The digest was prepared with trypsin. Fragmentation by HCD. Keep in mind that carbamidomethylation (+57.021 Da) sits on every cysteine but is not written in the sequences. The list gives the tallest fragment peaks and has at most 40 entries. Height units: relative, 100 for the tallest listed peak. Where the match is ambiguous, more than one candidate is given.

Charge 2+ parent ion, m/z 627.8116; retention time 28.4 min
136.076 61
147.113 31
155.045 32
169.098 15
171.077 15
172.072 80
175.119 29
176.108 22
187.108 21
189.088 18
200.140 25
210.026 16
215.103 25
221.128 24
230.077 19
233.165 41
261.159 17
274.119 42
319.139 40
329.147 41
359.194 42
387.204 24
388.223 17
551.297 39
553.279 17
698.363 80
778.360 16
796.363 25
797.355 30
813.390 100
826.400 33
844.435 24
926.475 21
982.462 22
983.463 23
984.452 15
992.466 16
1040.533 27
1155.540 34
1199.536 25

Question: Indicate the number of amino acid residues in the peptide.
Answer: A total of 10 residues.

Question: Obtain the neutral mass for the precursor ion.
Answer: 1253.609 Da. Working: subtract the proton mass 1.00728 from the m/z, then multiply by 2.

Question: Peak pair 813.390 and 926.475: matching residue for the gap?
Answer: That is a gap of 113.085, so it matches leucine or isoleucine (L/I) (residue mass 113.084).

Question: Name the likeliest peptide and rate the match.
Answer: VDNLDFYVNR [almost certain]

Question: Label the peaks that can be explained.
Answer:
136.076  immonium Y
175.119  y1
187.108  a2
215.103  b2
230.077  int(DN)
329.147  b3
551.297  y4
698.363  y5
796.363  y6-NH3
813.390  y6
926.475  y7
1155.540  y9

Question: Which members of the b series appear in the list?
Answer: b2 and b3.

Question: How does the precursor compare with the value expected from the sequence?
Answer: Theoretical m/z 627.8093; mass error +3.7 ppm.

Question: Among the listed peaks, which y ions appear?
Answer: y1, y4, y5, y6, y7 and y9.

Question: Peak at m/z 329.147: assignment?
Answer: m/z 329.147, ion b3, the first 3 residues (VDN), charge 1+.